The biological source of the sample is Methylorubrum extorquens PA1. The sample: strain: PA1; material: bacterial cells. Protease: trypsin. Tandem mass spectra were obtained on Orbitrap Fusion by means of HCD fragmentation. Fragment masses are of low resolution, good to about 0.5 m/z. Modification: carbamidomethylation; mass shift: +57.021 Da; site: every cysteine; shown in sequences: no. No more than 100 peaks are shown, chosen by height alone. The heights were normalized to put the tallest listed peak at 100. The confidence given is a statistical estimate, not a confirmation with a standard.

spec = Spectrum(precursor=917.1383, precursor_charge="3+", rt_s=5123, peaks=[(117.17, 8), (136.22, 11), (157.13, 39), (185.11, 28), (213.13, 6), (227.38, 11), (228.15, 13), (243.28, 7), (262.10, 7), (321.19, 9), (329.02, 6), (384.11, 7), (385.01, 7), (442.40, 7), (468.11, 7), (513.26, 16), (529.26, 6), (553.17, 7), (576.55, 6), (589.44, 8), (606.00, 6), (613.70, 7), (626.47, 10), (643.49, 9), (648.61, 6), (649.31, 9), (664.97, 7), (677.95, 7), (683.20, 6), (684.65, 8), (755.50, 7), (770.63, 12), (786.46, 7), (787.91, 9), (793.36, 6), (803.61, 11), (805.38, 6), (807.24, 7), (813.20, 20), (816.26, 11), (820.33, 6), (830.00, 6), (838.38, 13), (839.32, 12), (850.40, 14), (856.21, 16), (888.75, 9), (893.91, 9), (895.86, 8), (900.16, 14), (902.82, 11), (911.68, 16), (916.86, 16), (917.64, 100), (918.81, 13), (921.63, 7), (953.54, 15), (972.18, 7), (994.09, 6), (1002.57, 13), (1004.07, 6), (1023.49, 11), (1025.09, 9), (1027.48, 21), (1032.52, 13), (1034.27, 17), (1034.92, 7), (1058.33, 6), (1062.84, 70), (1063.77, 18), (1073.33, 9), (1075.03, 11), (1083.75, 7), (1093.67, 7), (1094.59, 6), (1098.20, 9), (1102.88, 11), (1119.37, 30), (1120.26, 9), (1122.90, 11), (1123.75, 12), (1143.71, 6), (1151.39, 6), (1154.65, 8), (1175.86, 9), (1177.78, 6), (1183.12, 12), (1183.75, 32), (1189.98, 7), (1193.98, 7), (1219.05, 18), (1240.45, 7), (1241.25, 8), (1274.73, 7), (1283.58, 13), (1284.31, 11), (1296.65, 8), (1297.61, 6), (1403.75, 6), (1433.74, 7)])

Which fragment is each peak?
1240.45 [y10], 1034.27 [y17++], 1062.84 [y18++ +G], 1119.37 [y19++ +L], 1154.65 [y20++ +A], 1183.12 [y21++ +G], 185.11 [b2 +AL], 442.40 [b5 +EAG], 513.26 [b6 +A], 626.47 [b7 +L], 755.50 [b15++], 856.21 [b17++ +SN], 157.13 [a2 or y1-H2O], 1283.58 [y23++ or b13-H2O], 136.22 [imm(Y)]

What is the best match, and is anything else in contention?
ALEAGALGYVLKDHASNELFQAFER - 0.99